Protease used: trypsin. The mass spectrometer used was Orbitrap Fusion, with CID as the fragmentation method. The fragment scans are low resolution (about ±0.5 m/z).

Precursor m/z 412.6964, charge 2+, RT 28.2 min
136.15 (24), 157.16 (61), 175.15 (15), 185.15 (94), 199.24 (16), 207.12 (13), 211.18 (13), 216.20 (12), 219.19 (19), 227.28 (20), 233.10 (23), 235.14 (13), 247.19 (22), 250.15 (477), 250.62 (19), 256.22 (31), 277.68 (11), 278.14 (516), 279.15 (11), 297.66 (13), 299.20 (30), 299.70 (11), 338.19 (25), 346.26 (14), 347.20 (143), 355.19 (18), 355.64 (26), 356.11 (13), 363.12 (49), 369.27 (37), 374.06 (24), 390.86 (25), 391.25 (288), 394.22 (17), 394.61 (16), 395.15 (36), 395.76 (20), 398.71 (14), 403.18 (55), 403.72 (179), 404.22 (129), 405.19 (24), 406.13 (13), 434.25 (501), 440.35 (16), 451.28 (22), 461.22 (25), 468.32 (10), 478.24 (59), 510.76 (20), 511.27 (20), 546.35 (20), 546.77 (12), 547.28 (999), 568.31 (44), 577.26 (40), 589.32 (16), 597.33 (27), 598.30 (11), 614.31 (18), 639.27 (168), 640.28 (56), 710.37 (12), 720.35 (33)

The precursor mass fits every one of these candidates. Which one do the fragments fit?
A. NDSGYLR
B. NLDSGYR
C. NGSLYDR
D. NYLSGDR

(D)

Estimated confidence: 98%
Assignments:
- y3+, 347.20
- y4+, 434.25
- y5+, 547.28
- b2+, 278.14
- b3+, 391.25
- b4+, 478.24
- y1-H2O+, 157.16
- b4-NH3+, 461.22
- a2+, 250.15
- precursor-H2O++, 403.72
- imm. Y, 136.15